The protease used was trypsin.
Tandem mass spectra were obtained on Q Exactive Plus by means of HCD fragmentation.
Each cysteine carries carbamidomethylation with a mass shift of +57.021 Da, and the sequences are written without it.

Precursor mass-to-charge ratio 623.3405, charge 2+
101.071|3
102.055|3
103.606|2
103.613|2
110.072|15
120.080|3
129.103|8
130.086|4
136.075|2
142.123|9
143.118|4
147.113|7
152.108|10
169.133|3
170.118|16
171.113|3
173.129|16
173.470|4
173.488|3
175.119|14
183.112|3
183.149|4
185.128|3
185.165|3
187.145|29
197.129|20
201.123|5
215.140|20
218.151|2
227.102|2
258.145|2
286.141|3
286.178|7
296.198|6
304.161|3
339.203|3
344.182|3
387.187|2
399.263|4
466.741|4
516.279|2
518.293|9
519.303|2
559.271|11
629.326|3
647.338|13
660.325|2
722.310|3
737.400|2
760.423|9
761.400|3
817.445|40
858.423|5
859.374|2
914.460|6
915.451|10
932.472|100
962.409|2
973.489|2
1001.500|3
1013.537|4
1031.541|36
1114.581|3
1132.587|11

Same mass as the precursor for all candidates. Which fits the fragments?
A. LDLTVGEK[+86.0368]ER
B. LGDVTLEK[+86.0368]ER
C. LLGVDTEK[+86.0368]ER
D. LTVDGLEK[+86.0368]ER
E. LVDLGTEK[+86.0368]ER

Choice D (LTVDGLEK[+86.0368]ER). Matched b and y ions per candidate: 5 for A, 8 for B, 5 for C, 12 for D and 5 for E.

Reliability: highly likely
Identified fragments:
ion	m/z
y7	932.472
y6	817.445
y8	1031.541
a2	187.145
b2-H2O	197.129
b2	215.140
int(TV-CO)	173.129
y1	175.119
y4	647.338
y9	1132.587
y7-NH3	915.451
y5	760.423
y3	518.293
y7-H2O	914.460
b3-H2O	296.198
int(TV)	201.123
int(GL-CO)	143.118
y8-H2O	1013.537
y7²⁺	466.741
E immonium	102.055
int(TV-H2O)	183.112
y4-H2O	629.326
y2	304.161
int(DGL)	286.141
int(GL)	171.113
int(EK[+86.0368])	344.182
y9-H2O	1114.581
y8²⁺	516.279